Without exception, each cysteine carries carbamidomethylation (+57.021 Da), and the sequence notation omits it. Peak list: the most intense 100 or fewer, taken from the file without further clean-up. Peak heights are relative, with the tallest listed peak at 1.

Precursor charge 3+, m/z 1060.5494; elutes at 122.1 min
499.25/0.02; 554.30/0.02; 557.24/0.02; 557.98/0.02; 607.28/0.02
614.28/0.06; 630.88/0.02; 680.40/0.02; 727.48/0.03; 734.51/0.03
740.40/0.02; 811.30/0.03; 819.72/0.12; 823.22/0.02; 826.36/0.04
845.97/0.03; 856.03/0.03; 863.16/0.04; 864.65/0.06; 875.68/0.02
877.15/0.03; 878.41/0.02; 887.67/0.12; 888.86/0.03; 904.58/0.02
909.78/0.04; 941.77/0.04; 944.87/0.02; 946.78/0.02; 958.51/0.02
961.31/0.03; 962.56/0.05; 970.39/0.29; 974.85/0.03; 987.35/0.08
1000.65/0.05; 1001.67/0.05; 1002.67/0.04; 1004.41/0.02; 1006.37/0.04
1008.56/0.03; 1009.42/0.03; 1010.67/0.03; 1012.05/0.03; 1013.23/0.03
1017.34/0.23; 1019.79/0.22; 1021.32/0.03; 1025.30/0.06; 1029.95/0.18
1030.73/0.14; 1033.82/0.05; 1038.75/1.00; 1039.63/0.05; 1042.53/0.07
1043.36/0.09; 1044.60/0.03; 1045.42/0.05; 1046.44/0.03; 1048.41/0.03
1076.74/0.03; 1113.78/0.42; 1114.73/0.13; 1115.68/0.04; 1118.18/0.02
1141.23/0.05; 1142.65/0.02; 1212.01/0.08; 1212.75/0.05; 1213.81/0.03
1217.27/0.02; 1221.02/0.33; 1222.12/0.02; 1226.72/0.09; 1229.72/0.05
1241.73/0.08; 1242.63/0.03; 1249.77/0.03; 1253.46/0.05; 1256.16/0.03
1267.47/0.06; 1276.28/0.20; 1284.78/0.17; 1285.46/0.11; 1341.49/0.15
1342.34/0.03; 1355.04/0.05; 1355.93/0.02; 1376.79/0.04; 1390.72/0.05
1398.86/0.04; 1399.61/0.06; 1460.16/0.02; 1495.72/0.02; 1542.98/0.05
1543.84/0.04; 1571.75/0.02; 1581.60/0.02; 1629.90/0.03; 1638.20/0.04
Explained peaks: 887.67 is y8; 1113.78 is y10 +PE; 1226.72 is y11 +L; 1355.04 is y12 +K; 1638.20 is y15 +GII; 819.72 is y15²⁺; 877.15 is y16²⁺ +D; 941.77 is y17²⁺ +E; 970.39 is y18²⁺ +G; 1019.79 is y19²⁺ +V; 1221.02 is y22²⁺ +CEI; 1284.78 is y23²⁺ +Q; 1341.49 is y24²⁺ +I; 1398.86 is y25²⁺ +D; 987.35 is y26³⁺ +Y; 499.25 is b4; 740.40 is b6 +IQ; 1142.65 is b9 +CEI; 1241.73 is b10 +V; 1212.01 is y22-H2O²⁺; 888.86 is y8+i; 1114.73 is y10+i; 1242.63 is b10+i; 1355.93 is y12+i
Top candidate: YGYDIQCEIVGEDGIIKLPEPSSISLRK 99%
Modified residues: only the fixed ones
Calculated mass: 3178.6220 Da
Error: +1.4 ppm
Matched intensity: 38%
Backbone bonds with an ion: 14 of 27
From protein: Inositol 2-dehydrogenase/D-chiro-inositol 3-dehydrogenase (iolG, P26935)
Taxon: Bacillus subtilis
Residues the ladder does not order: Y1-G2, C7-I9, G14-I16, P19-E20, P21-K28

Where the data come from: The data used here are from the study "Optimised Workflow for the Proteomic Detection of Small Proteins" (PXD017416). Source organism: Bacillus subtilis subsp. subtilis str. 168. Sample conditions: strain: 168 trp+; material: cells; extract: Lys-C digest; method: LTQ Orbitrap Elite, CID. Fragmentation: CID. Fragment m/z values are accurate only to about 0.5.